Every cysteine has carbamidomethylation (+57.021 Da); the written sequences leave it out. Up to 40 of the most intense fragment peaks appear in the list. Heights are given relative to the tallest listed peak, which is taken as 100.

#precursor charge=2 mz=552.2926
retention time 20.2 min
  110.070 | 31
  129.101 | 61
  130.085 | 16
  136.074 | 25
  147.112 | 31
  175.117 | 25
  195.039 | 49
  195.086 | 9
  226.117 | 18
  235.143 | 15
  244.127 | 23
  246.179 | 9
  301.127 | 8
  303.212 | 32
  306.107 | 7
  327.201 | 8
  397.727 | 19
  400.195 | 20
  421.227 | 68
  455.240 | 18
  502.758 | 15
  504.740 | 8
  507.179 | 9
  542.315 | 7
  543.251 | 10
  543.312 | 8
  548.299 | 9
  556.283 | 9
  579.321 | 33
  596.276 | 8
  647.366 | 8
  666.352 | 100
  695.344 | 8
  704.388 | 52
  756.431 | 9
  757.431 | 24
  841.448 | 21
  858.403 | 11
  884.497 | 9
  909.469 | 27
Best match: VYHGVSTNVK [confident]
Formula: C49H78N14O15
Monoisotopic mass: 1102.5771 Da
Precursor mass error: -5.8 ppm
Matched intensity: 50%
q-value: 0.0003
From protein: Anthranilate synthase, component II (Fjoh_4892, A5FA85)
Protein positions: 99-108
Species: Flavobacterium johnsoniae
Annotation:
y_1 147.112
y_2 246.179
y_5 548.299
y_6 647.366
y_7 704.388
y_8 841.448
y_8++ 421.227
y_9++ 502.758
b_3 400.195
b_5 556.283
b_8 858.403
y_1-H2O 129.101
y_1-NH3 130.085
a_2 235.143
internal-GVS-H2O 226.117
internal-GVS 244.127
immonium H 110.070
immonium Y 136.074

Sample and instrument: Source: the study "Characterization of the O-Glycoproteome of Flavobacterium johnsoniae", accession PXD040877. The origin of the sample is Flavobacterium johnsoniae UW101. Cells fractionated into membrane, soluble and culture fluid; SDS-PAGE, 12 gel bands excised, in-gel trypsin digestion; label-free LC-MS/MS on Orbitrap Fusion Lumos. Sample conditions: strain: UW101; material: soluble fraction; extract: SDS-PAGE gel bands, trypsin digest. Proteolytic enzyme: trypsin. Acquired on Orbitrap Fusion Lumos.